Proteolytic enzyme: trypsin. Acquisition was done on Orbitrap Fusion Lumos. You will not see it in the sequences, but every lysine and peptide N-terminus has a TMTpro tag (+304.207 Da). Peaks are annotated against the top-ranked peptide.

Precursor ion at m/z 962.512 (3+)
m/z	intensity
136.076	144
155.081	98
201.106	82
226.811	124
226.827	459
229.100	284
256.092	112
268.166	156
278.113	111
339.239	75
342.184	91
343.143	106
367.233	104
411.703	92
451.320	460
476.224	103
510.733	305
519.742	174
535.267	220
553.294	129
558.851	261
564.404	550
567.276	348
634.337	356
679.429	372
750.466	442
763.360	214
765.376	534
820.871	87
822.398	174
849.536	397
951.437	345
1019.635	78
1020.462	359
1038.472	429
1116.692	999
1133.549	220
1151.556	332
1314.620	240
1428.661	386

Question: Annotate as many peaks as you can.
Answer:
y1 +K	451.32
y2 +L	564.40
y3 +D	679.43
y4 +A	750.47
y5 +V	849.54
y7 +GI	1019.64
y8 +P	1116.69
y8(2+)	558.85
b2 +DD	535.27
b3 +V	634.34
b4 +M	765.38
b5 +G	822.40
b6 +E	951.44
b7 +S	1038.47
b8 +L	1151.56
b9 +Y	1314.62
b10 +N	1428.66
b7-H2O	1020.46
b8-H2O	1133.55
internal PG	155.08
internal PM-CO	201.11
internal PM	229.10
internal LPG	268.17
internal YN	278.11
internal PML	342.18
internal NPM	343.14
internal PGIV	367.23
internal PGIVAD	553.29
Y immonium	136.08

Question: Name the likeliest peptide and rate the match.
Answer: DDVMGESLYNPMLPGIVADLK [99%]

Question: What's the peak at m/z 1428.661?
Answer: The signal at m/z 1428.661 corresponds to b10, namely the first 10 residues (DDVMGESLYN), charge 1+.

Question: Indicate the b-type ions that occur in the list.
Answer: b2, b3, b4, b5, b6, b7, b8, b9 and b10.